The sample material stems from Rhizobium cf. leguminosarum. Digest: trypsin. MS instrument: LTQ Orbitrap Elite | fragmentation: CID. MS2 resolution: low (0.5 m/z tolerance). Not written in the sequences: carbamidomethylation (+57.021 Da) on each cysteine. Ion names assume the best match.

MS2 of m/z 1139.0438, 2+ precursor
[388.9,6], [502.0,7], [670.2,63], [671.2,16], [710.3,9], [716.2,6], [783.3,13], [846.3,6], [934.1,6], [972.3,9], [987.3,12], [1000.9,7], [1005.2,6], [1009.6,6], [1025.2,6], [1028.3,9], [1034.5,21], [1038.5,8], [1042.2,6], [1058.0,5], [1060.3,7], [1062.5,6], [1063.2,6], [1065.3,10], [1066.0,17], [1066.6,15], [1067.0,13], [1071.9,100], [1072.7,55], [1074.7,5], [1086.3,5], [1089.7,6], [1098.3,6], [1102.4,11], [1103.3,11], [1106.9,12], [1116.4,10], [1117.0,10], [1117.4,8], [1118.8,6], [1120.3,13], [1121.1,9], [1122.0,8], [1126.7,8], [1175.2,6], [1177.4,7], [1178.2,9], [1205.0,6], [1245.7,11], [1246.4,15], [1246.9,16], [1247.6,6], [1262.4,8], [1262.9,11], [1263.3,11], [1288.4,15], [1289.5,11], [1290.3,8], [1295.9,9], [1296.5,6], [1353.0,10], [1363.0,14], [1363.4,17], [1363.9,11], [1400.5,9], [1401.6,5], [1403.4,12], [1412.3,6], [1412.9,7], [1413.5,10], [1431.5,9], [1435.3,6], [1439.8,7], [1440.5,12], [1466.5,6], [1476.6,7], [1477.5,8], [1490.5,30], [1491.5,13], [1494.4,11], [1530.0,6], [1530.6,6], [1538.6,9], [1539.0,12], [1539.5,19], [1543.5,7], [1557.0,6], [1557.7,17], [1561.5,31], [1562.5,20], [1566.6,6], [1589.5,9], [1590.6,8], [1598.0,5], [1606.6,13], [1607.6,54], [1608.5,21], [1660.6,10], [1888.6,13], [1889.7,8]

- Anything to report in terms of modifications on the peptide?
  Yes, this peptide carries oxidation on M13.

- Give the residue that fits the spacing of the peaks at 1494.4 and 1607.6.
  With a residue mass of 113.1, leucine or isoleucine (L/I) matches the gap of 113.2.

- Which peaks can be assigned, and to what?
  - y4, 388.9
- y5, 502.0
- y7, 670.2
- y8, 783.3
- y10, 987.3
- y11, 1102.4
- y12, 1288.4
- y13, 1403.4
- y14, 1490.5
- y15, 1561.5
- y16, 1660.6
- b6, 716.2
- b10, 1175.2
- b13, 1494.4
- b14, 1607.6
- b17, 1888.6
- y15-H2O, 1543.5
- b13-H2O, 1476.6
- b14-H2O, 1589.5
- a8, 846.3
- a11, 1262.4
- a13, 1466.5
- y7 isotope, 671.2
- y12 isotope, 1289.5
- y14 isotope, 1491.5
- y15 isotope, 1562.5
- b14-H2O isotope, 1590.6
- b14 isotope, 1608.5
- b17 isotope, 1889.7

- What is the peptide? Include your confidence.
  {"IECTLVASDWDGM(ox)IPALNAGK": 0.99}

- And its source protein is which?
  ABC transporter substrate-binding protein (A4A59_10300, A0A154IP19, Rhizobium leguminosarum), residues 66 to 86; it is shared, with other genes numbering 19.